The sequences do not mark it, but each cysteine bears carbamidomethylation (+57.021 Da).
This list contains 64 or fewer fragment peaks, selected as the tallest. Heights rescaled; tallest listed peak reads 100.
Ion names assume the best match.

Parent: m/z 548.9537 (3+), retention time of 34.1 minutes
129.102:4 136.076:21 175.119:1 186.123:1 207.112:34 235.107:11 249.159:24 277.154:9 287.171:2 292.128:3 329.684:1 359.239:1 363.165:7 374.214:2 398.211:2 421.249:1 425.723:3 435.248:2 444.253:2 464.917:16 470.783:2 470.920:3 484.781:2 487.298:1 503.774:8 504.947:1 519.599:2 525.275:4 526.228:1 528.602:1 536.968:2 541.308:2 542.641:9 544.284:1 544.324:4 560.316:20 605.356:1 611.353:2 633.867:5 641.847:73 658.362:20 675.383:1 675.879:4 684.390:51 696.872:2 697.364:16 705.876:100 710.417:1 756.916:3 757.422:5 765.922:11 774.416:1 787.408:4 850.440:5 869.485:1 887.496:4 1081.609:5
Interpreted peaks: 136.076 is immonium Y | 175.119 is y1+ | 207.112 is a2+ | 235.107 is b2+ | 292.128 is internal YQ | 359.239 is y3+ | 363.165 is b3+ | 398.211 is b6++ | 425.723 is y8++ | 470.920 is y12+++ | 503.774 is y9++ | 525.275 is y13+++ | 526.228 is b4+ | 560.316 is y10++ | 641.847 is y11++ | 696.872 is y12-H2O++ | 697.364 is y12-NH3++ | 705.876 is y12++ | 787.408 is y13++ | 850.440 is y8+
Putative IDs:
1) AYQYLRPGSSYALR, probability 99%
PTMs: none; Theoretical neutral mass: 1643.8420 Da; Cleavages seen: 8 of 13; Precursor neutral mass: 1643.839 Da
Further peaks fit a co-eluting peptide: LYTGKPNLVNGLQAR (3+, m/z 548.64): 277.154 is b2+ | 374.214 is y3+ | 487.298 is y4+ | 658.362 is y6+ | 774.416 is b7+ | 887.496 is b8+ | 1081.609 is y10+

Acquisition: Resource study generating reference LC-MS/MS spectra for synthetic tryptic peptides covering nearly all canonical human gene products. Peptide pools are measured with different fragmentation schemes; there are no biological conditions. Conditions of this sample: run type: standard. The experiment used HCD for fragmentation. The sample consists of synthetic peptides.